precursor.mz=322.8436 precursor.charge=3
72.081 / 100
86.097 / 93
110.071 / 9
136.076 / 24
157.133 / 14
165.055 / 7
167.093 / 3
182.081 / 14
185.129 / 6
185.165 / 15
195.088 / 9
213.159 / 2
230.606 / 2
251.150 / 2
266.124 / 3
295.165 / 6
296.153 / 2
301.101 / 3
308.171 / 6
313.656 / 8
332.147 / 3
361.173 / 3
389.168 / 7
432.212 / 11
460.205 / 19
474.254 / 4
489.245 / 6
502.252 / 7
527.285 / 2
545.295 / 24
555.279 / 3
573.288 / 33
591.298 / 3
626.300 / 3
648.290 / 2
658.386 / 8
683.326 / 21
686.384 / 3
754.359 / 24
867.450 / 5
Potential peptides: {"VLAGHGHLY": "confident"}
Modifications: none; Molecular formula: C45H67N13O11; Calculated mass: 965.5083 Da; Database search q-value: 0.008; Source protein: Fatty acid synthase (FASN, P49327); Position in protein: 1245-1253; Order not fixed by the main ion series: G6-H7
Ions assigned:
* 72.081 = immonium V
* 86.097 = immonium L/I
* 110.071 = immonium H
* 136.076 = immonium Y
* 157.133 = internal LA-CO
* 167.093 = internal GH-CO
* 182.081 = y1
* 185.129 = internal LA
* 185.165 = a2
* 195.088 = internal GH
* 213.159 = b2
* 251.150 = internal HL
* 266.124 = internal AGH
* 295.165 = y2
* 308.171 = internal GHL
* 313.656 = y5(2+)
* 332.147 = internal HGH
* 389.168 = internal GHGH
* 489.245 = y4
* 626.300 = y5
* 683.326 = y6
* 754.359 = y7
* 867.450 = y8

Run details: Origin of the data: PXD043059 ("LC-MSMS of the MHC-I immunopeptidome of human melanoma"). The sample was obtained from Homo sapiens. Experimental condition: extract: MHC class I immunoprecipitated peptides. Enzyme field: none; sample not digested. MS used: orbitrap.